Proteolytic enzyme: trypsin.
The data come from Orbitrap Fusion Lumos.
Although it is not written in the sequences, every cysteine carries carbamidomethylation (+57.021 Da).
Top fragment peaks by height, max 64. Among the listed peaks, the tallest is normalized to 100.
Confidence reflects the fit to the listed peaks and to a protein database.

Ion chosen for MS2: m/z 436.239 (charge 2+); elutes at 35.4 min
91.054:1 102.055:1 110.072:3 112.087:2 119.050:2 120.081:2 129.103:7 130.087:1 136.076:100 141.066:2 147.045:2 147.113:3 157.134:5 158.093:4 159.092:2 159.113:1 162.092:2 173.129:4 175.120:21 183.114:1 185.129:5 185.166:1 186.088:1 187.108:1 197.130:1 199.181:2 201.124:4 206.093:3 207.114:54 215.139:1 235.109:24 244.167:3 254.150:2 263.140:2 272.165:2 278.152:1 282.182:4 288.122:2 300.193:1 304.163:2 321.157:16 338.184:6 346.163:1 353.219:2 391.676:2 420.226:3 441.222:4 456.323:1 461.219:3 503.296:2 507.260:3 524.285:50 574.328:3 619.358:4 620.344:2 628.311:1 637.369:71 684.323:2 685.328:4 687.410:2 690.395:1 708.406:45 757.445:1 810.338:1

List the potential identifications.
YALSVYR, good

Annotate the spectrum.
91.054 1 none
102.055 1 none
110.072 3 none
112.087 2 immonium R-NH3
119.050 2 none
120.081 2 none
129.103 7 none
130.087 1 none
136.076 100 immonium Y
141.066 2 none
147.045 2 none
147.113 3 none
157.134 5 int AL-CO
158.093 4 y1-NH3
159.092 2 none
159.113 1 int SV-CO
162.092 2 none
173.129 4 int LS-CO
175.120 21 y1
183.114 1 int LS-H2O
185.129 5 int AL
185.166 1 none
186.088 1 none
187.108 1 int SV
197.130 1 none
199.181 2 none
201.124 4 int LS
206.093 3 none
207.114 54 a2
215.139 1 none
235.109 24 b2
244.167 3 none
254.150 2 none
263.140 2 int VY
272.165 2 none
278.152 1 none
282.182 4 int LSV-H2O
288.122 2 none
300.193 1 int LSV
304.163 2 none
321.157 16 y2-NH3
338.184 6 y2
346.163 1 none
353.219 2 none
391.676 2 none
420.226 3 y3-NH3
441.222 4 none
456.323 1 none
461.219 3 none
503.296 2 none
507.260 3 y4-NH3
524.285 50 y4
574.328 3 none
619.358 4 y5-H2O
620.344 2 y5-NH3
628.311 1 none
637.369 71 y5
684.323 2 none
685.328 4 none
687.410 2 none
690.395 1 y6-H2O
708.406 45 y6
757.445 1 none
810.338 1 none